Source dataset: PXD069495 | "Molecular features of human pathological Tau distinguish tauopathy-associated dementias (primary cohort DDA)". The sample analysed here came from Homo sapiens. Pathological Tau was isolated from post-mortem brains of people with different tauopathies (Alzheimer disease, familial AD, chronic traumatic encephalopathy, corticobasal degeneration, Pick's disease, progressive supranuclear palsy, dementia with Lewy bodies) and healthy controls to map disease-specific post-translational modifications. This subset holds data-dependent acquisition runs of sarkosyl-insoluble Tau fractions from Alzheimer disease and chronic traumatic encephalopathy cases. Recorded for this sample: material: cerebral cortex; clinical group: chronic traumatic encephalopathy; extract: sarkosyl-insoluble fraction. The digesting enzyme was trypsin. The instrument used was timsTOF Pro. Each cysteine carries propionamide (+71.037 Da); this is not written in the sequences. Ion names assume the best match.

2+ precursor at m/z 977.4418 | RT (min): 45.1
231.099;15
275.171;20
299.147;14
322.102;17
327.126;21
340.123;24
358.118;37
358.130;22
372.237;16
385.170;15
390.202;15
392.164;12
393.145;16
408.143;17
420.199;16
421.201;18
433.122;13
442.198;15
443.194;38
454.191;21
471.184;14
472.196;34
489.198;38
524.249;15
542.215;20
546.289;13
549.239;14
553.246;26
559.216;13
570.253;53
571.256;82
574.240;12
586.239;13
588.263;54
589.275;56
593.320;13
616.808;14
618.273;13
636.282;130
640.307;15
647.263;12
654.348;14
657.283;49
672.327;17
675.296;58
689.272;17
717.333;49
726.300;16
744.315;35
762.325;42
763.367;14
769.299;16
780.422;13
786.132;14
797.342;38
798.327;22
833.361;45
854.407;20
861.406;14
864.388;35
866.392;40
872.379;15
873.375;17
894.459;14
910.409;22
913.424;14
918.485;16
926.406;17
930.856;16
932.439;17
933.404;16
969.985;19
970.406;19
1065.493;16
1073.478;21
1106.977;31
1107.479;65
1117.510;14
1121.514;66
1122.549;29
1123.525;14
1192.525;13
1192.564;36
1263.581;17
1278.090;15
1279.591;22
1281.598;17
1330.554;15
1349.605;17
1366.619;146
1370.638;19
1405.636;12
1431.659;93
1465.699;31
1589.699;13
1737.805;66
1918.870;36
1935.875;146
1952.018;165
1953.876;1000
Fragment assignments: 420.199 [y(3)]; 549.239 [y(4)]; 636.282 [y(5)]; 864.388 [y(7)]; 1121.514 [y(10)]; 1192.564 [y(11)]; 1279.591 [y(12)]; 640.307 [y(12)^2]; 1366.619 [y(13)]; 1465.699 [y(14)]; 1737.805 [y(17)]; 489.198 [b(5)]; 588.263 [b(6)]; 675.296 [b(7)]; 762.325 [b(8)]; 833.361 [b(9)]; 1405.636 [b(15)]; 618.273 [y(5)-18]; 524.249 [y(9)-17^2]; 1349.605 [y(13)-17]; 327.126 [b(3)-18]; 471.184 [b(5)-18]; 570.253 [b(6)-18]; 657.283 [b(7)-18]; 744.315 [b(8)-18]; 872.379 [b(10)-18]; 873.375 [b(10)-17]; 1073.478 [b(12)-17]; 1953.876 [p]
Possible identities:
1. ESQGSVSSAGSLDLSEACR, probability 0.99
Calculated monoisotopic mass: 1952.8745 Da
Backbone bonds with an ion: 10 of 18
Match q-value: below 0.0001
Source protein: Regulator of G-protein signaling 12 (RGS12, O14924)
Position in protein: 933-951
Neutral mass: 1952.869 Da